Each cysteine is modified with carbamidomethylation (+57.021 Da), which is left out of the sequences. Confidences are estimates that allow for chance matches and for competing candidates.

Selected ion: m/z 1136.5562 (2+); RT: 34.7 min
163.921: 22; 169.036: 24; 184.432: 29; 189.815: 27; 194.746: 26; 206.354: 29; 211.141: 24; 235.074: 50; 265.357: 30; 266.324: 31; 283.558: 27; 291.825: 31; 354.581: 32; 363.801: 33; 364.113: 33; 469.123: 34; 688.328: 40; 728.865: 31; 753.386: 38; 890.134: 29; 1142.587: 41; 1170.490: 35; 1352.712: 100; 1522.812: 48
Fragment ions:
m/z 235.074: b2
m/z 364.113: b3
m/z 688.328: int PIVSM[Dioxidation]Q
m/z 753.386: y13-NH3 2+
m/z 1142.587: y9
m/z 1352.712: y11
m/z 1522.812: y13
What it could be:
1. SM[Oxidation]EESGIGLPIVSM[Dioxidation]QINYKK (confidence 35%)
2. anything else (confidence 65%)
Neutral mass: 2271.098 Da

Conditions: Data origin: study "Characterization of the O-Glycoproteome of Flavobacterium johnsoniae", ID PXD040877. The sample under study is from Flavobacterium johnsoniae UW101. Experimental condition: strain: UW101; material: soluble fraction; extract: SDS-PAGE gel bands, trypsin digest. The sample was digested using trypsin. The mass spectrometer used for acquisition was Orbitrap Fusion Lumos.